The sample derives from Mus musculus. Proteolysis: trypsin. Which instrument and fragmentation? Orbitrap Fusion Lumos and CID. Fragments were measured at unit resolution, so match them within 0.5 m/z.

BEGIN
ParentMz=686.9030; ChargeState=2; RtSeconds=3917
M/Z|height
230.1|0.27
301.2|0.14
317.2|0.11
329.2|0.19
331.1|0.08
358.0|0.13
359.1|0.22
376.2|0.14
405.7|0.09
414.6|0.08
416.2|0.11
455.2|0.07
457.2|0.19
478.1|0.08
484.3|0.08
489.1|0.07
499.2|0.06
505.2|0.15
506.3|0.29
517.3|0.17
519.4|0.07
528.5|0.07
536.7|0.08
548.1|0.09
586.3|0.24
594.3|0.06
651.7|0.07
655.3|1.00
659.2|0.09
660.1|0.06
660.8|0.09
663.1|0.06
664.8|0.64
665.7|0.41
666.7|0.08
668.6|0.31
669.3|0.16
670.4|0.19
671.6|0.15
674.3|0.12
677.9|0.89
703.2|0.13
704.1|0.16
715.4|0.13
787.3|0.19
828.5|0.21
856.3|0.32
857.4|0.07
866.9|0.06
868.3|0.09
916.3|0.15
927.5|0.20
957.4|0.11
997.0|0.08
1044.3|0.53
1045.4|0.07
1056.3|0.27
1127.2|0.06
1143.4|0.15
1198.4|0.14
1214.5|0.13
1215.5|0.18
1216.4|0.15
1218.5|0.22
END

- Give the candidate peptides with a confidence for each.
  [TMT6plex]-VSTPTLVEAAR - 99%

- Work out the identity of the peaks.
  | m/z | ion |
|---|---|
| 301.2 | a1 |
| 317.2 | y3 |
| 329.2 | b1 |
| 416.2 | b2 |
| 489.1 | a3 |
| 499.2 | b3-H2O |
| 517.3 | b3 |
| 586.3 | a4 |
| 677.9 | parent-H2O++ |
| 715.4 | b5 |
| 828.5 | b6 |
| 856.3 | y8 |
| 857.4 | y8 M+1 |
| 927.5 | b7 |
| 957.4 | y9 |
| 1044.3 | y10 |
| 1045.4 | y10 M+1 |

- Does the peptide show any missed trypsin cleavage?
  Count: 0.

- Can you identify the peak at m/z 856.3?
  m/z 856.3 is assigned as y8, that is, the last 8 residues (PTLVEAAR), charge 1+.

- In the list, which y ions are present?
  y3, y8, y9 and y10.